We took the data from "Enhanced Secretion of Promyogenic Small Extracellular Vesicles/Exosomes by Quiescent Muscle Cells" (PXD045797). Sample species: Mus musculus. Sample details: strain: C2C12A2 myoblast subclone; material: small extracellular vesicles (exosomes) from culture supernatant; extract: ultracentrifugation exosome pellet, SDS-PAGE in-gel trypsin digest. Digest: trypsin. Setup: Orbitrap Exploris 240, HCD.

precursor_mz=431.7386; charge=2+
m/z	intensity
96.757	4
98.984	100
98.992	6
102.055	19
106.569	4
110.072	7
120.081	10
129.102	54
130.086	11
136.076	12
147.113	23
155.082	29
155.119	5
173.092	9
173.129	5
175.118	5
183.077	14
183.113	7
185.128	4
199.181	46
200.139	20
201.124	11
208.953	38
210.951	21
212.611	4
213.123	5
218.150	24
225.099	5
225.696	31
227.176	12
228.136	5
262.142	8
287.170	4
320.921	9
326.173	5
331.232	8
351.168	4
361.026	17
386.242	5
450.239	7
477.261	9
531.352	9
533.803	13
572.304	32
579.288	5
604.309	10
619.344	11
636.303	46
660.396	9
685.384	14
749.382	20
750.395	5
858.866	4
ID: ILGEVGM[+15.9949]K
P(correct): 99%
Modifications: oxidation on M7; Share of listed intensity explained: 38%; Protein: Peroxidasin homolog (Pxdn, Q3UQ28); Protein positions: 1035-1042; Taxon: Mus musculus; Precursor neutral mass: 861.463 Da
Marked peaks: 102.055 = imm(E) | 129.102 = y1-H2O | 130.086 = y1-NH3 | 147.113 = y1 | 199.181 = a2 | 227.176 = b2 | 287.170 = y3-CH4SO | 351.168 = y3 | 386.242 = y4-CH4SO | 450.239 = y4 | 572.304 = y6-CH4SO | 579.288 = y5 | 636.303 = y6 | 685.384 = y7-CH4SO | 749.382 = y7